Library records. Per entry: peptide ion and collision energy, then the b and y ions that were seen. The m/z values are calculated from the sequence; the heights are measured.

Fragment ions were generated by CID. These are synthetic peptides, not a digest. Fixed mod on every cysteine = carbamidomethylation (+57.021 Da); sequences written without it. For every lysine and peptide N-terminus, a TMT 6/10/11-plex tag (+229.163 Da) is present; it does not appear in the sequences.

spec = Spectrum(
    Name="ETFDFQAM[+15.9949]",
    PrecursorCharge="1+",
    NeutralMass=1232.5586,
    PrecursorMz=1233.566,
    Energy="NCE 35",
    msms=[(359.213, 20, "b_1"), (460.260, 50, "b_2"), (607.329, 80, "b_3"), (722.356, 979, "b_4"), (869.424, 360, "b_5"), (875.360, 30, "y_7"), (997.483, 879, "b_6"), (1068.520, 999, "b_7")]
)

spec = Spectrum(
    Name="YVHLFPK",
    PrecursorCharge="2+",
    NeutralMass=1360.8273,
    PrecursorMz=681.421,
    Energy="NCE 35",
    msms=[(376.276, 240, "y_1"), (393.234, 330, "b_1"), (435.774, 30, "y_5++"), (473.328, 999, "y_2"), (485.308, 10, "y_6++"), (492.302, 380, "b_2"), (620.397, 509, "y_3"), (629.361, 430, "b_3"), (733.481, 250, "y_4"), (742.445, 500, "b_4"), (870.540, 420, "y_5"), (889.513, 529, "b_5"), (969.608, 160, "y_6"), (986.566, 30, "b_6")]
)

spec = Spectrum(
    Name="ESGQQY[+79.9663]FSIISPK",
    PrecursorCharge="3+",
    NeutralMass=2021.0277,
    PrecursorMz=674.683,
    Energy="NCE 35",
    msms=[(237.168, 10, "y_2++"), (337.226, 10, "y_4++"), (359.213, 30, "b_1"), (376.276, 310, "y_1"), (393.768, 20, "y_5++"), (437.284, 10, "y_6++"), (446.245, 20, "b_2"), (473.328, 999, "y_2"), (503.266, 20, "b_3"), (510.818, 10, "y_7++"), (560.361, 659, "y_3"), (631.325, 130, "b_4"), (632.333, 70, "y_8++"), (759.383, 50, "b_5"), (760.392, 50, "y_10++"), (786.529, 50, "y_5"), (788.902, 50, "y_11++"), (832.418, 10, "y_12++"), (873.561, 30, "y_6"), (1002.413, 60, "b_6"), (1149.482, 30, "b_7"), (1236.514, 40, "b_8"), (1349.598, 20, "b_9")]
)

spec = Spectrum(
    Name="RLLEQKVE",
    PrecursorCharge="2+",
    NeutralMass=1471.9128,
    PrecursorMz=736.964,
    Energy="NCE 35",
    msms=[(247.129, 10, "y_2"), (386.271, 180, "b_1"), (487.790, 20, "y_6++"), (499.355, 90, "b_2"), (544.332, 40, "y_7++"), (604.387, 120, "y_3"), (612.439, 130, "b_3"), (613.903, 559, "b_6++"), (663.437, 999, "b_7++"), (741.482, 300, "b_4"), (861.488, 110, "y_5"), (869.541, 90, "b_5"), (974.572, 120, "y_6"), (1087.656, 300, "y_7"), (1226.798, 30, "b_6")]
)

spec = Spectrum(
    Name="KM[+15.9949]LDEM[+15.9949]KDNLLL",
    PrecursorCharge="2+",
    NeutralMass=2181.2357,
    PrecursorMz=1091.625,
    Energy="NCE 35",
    msms=[(855.972, 874, "b_8++"), (962.575, 999, "b_4"), (969.536, 250, "b_10++"), (1026.078, 874, "b_11++"), (1220.676, 375, "y_8")]
)

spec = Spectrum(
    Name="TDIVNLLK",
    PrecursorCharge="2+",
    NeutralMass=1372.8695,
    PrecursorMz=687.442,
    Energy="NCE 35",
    msms=[(331.218, 110, "b_1"), (358.747, 30, "y_4++"), (376.276, 769, "y_1"), (446.245, 999, "b_2"), (464.823, 20, "y_6++"), (489.360, 480, "y_2"), (559.329, 370, "b_3"), (602.444, 220, "y_3"), (658.397, 360, "b_4"), (716.487, 410, "y_4"), (772.440, 250, "b_5"), (815.555, 410, "y_5"), (885.524, 460, "b_6"), (928.639, 609, "y_6"), (998.608, 340, "b_7"), (1043.666, 160, "y_7")]
)

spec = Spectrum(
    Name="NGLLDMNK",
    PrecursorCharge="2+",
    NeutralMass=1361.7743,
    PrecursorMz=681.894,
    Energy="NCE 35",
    msms=[(344.213, 110, "b_1"), (376.276, 120, "y_1"), (401.235, 120, "b_2"), (490.319, 110, "y_2"), (514.319, 260, "b_3"), (621.359, 999, "y_3"), (627.403, 190, "b_4"), (736.386, 250, "y_4"), (742.430, 929, "b_5"), (849.470, 230, "y_5"), (873.470, 70, "b_6"), (962.554, 60, "y_6"), (987.513, 90, "b_7"), (1019.576, 140, "y_7")]
)

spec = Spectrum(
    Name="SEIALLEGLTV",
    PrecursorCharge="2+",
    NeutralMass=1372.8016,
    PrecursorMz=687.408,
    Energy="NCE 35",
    msms=[(219.134, 250, "y_2"), (518.282, 500, "y_5"), (559.329, 125, "b_3"), (630.366, 500, "b_4"), (631.366, 500, "y_6"), (743.450, 500, "b_5"), (744.450, 250, "y_7"), (856.534, 749, "b_6"), (985.577, 624, "b_7"), (1042.598, 624, "b_8"), (1155.682, 999, "b_9")]
)

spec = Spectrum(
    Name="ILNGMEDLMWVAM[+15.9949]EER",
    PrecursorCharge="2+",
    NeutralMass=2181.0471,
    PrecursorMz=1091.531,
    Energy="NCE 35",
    msms=[(343.254, 143, "b_1"), (456.338, 143, "b_2"), (570.381, 143, "b_3"), (887.486, 143, "b_6"), (1002.513, 999, "b_7"), (1115.597, 143, "b_8"), (1180.549, 428, "y_9"), (1246.637, 428, "b_9"), (1432.717, 143, "b_10"), (1531.785, 285, "b_11")]
)

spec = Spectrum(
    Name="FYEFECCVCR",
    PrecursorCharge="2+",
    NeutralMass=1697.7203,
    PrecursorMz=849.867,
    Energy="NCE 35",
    msms=[(335.150, 50, "y_2"), (377.239, 500, "b_1"), (434.218, 40, "y_3"), (540.302, 360, "b_2"), (580.220, 20, "y_8++"), (594.249, 130, "y_4"), (661.752, 30, "y_9++"), (669.345, 889, "b_3"), (754.279, 789, "y_5"), (816.413, 360, "b_4"), (883.322, 290, "y_6"), (945.456, 969, "b_5"), (1030.390, 879, "y_7"), (1105.486, 190, "b_6"), (1159.433, 400, "y_8"), (1265.517, 250, "b_7"), (1322.496, 999, "y_9"), (1364.585, 270, "b_8"), (1524.616, 310, "b_9")]
)

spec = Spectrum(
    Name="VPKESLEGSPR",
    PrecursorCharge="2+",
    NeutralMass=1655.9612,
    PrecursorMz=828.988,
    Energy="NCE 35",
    msms=[(272.172, 20, "y_2"), (329.239, 190, "b_1"), (329.680, 30, "y_6++"), (359.204, 10, "y_3"), (416.225, 190, "y_4"), (545.268, 20, "y_5"), (556.858, 10, "b_6++"), (616.346, 20, "y_9++"), (621.379, 50, "b_7++"), (649.890, 50, "b_8++"), (658.352, 30, "y_6"), (664.872, 999, "y_10++"), (693.406, 90, "b_9++"), (741.932, 60, "b_10++"), (745.384, 210, "y_7"), (783.549, 70, "b_3"), (874.427, 30, "y_8"), (912.592, 120, "b_4"), (999.624, 20, "b_5"), (1112.708, 30, "b_6"), (1231.684, 20, "y_9"), (1241.751, 220, "b_7"), (1298.772, 20, "b_8"), (1328.737, 759, "y_10"), (1385.804, 40, "b_9"), (1482.857, 30, "b_10")]
)

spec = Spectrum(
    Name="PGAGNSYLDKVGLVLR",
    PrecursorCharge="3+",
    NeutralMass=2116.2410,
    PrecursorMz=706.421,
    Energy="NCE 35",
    msms=[(288.203, 20, "y_2"), (384.244, 30, "b_2"), (387.271, 20, "y_3"), (455.282, 40, "b_3"), (500.355, 20, "y_4"), (507.355, 999, "y_7++"), (512.303, 20, "b_4"), (557.377, 90, "y_5"), (564.869, 50, "y_8++"), (621.411, 40, "y_9++"), (626.346, 60, "b_5"), (656.445, 80, "y_6"), (713.378, 40, "b_6"), (731.409, 200, "b_10++"), (746.458, 40, "y_11++"), (780.943, 150, "b_11++"), (803.480, 30, "y_12++"), (809.454, 160, "b_12++"), (831.991, 110, "y_13++"), (865.996, 270, "b_13++"), (867.509, 70, "y_14++"), (876.441, 50, "b_7"), (896.020, 70, "y_15++"), (915.530, 200, "b_14++"), (972.072, 410, "b_15++"), (989.525, 30, "b_8"), (1013.703, 60, "y_7"), (1104.552, 340, "b_9"), (1128.730, 30, "y_8"), (1241.814, 10, "y_9")]
)

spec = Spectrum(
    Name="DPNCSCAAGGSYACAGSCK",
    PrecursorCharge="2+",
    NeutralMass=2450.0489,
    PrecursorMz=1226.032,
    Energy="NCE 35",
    msms=[(345.197, 170, "b_1"), (376.276, 180, "y_1"), (442.250, 20, "b_2"), (536.306, 130, "y_2"), (556.293, 110, "b_3"), (623.338, 160, "y_3"), (645.294, 40, "y_10++"), (673.805, 40, "y_11++"), (680.360, 410, "y_4"), (709.324, 20, "y_12++"), (716.323, 150, "b_4"), (744.842, 50, "y_13++"), (751.397, 300, "y_5"), (803.356, 120, "b_5"), (824.858, 20, "y_14++"), (868.374, 40, "y_15++"), (911.428, 569, "y_6"), (948.389, 60, "y_16++"), (963.386, 180, "b_6"), (982.465, 529, "y_7"), (1005.410, 70, "y_17++"), (1034.423, 440, "b_7"), (1053.937, 789, "y_18++"), (1105.460, 719, "b_8"), (1145.528, 350, "y_8"), (1162.482, 589, "b_9"), (1232.560, 160, "y_9"), (1289.582, 470, "y_10"), (1306.535, 170, "b_11"), (1346.603, 999, "y_11"), (1417.640, 539, "y_12"), (1469.599, 150, "b_12"), (1488.677, 280, "y_13"), (1540.636, 230, "b_13"), (1648.708, 180, "y_14"), (1700.667, 200, "b_14"), (1735.740, 320, "y_15"), (1771.704, 220, "b_15"), (1828.725, 90, "b_16"), (1895.771, 100, "y_16"), (1915.757, 80, "b_17")]
)